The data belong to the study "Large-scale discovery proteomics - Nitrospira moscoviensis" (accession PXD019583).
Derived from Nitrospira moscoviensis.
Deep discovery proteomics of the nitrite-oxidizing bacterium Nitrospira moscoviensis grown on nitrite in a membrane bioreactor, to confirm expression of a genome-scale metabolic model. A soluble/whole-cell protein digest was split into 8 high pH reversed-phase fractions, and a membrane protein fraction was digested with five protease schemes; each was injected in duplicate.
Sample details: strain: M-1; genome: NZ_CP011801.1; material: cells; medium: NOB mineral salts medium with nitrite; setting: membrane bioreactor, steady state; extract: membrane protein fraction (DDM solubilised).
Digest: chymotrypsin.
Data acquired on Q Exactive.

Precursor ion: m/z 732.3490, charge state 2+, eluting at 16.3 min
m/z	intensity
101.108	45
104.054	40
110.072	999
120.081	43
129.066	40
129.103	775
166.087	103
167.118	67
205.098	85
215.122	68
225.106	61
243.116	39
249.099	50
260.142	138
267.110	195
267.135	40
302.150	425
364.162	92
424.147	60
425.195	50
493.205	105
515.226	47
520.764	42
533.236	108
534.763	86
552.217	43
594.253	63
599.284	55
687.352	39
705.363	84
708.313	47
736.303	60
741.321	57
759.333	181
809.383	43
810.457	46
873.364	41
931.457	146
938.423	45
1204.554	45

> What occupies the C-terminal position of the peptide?
Phenylalanine [F].

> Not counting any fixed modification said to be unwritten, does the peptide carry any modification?
No, none to report.

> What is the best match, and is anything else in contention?
KMTGSSLPEHETF (0.99)

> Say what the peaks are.
m/z 101.108: a_1
m/z 104.054: M immonium
m/z 110.072: H immonium
m/z 120.081: F immonium
m/z 166.087: y_1
m/z 243.116: b_2-NH3
m/z 249.099: internal EH-H2O
m/z 260.142: b_2
m/z 267.110: internal EH
m/z 267.135: y_2
m/z 364.162: internal PEH
m/z 493.205: internal PEHE
m/z 515.226: y_4-H2O
m/z 533.236: y_4
m/z 534.763: b_10(2+)
m/z 594.253: internal PEHET
m/z 599.284: b_11(2+)
m/z 687.352: b_7-H2O
m/z 705.363: b_7
m/z 741.321: y_6-H2O
m/z 759.333: y_6
m/z 931.457: b_9
m/z 1204.554: y_11

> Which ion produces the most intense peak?
The ion observed at m/z 110.072 is H immonium. It represents the immonium ion of histidine.

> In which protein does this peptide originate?
Putative Nitrite oxidoreductase, beta subunit (NITMOv2_4027, A0A0K2GHK9), residues 166 to 178; the same sequence is also encoded elsewhere (other genes: 4).

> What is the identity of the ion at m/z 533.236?
The ion y_4 gives the peak at m/z 533.236; it corresponds to the last 4 residues (HETF), charge 1+.